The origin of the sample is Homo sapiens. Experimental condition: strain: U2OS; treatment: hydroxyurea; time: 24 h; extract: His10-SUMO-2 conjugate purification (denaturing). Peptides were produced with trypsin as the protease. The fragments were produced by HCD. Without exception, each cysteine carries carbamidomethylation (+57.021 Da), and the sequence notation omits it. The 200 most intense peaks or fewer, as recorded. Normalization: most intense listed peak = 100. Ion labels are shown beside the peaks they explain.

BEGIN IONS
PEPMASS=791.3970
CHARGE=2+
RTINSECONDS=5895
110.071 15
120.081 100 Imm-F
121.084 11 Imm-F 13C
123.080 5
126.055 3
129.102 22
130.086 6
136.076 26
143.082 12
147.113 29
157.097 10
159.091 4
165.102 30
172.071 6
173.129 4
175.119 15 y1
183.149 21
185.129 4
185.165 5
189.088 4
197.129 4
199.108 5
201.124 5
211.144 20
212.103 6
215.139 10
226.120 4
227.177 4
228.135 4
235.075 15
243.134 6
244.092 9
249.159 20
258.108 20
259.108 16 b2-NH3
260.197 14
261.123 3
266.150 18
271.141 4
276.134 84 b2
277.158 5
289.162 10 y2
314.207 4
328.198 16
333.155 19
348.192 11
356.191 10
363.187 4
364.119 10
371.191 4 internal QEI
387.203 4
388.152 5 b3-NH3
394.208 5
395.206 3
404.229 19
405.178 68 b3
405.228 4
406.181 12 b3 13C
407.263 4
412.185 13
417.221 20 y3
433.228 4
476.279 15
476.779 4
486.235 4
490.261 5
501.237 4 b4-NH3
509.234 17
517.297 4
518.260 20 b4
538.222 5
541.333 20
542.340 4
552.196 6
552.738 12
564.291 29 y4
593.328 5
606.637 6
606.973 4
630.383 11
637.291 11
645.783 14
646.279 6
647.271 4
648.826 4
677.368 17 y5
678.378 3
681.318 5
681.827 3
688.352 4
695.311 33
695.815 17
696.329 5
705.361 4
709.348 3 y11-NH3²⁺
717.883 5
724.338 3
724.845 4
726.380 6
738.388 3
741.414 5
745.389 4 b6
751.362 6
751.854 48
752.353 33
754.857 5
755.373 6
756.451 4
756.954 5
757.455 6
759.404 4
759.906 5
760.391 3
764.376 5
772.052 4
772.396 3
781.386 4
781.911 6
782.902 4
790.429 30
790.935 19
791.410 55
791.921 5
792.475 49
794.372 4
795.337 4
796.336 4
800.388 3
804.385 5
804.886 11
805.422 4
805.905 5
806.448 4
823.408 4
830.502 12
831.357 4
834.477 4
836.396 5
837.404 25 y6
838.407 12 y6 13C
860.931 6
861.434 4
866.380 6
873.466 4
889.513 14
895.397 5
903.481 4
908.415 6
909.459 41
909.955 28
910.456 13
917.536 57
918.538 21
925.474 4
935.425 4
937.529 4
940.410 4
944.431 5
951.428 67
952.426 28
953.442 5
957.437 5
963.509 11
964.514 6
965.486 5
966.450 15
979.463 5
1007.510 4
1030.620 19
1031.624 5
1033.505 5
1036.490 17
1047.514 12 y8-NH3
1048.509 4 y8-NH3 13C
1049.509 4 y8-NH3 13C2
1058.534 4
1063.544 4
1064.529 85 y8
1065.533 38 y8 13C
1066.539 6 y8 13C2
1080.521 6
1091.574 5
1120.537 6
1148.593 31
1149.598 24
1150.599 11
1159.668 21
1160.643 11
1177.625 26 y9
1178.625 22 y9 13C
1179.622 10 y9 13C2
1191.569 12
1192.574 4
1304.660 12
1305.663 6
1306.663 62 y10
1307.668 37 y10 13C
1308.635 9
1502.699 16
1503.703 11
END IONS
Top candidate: FQEILNCLFQNR
Chance of being right: 0.99
Monoisotopic mass: 1580.7769 Da; Precursor error: +1.6 ppm; Explained intensity: 30%; Bonds covered: 9 of 11; Protein match: Kinesin-like protein KIF18A (KIF18A, Q8NI77); Position in protein: 422-433; Neutral mass: 1580.779 Da; Order taken from the database: F1-Q2, L5-N6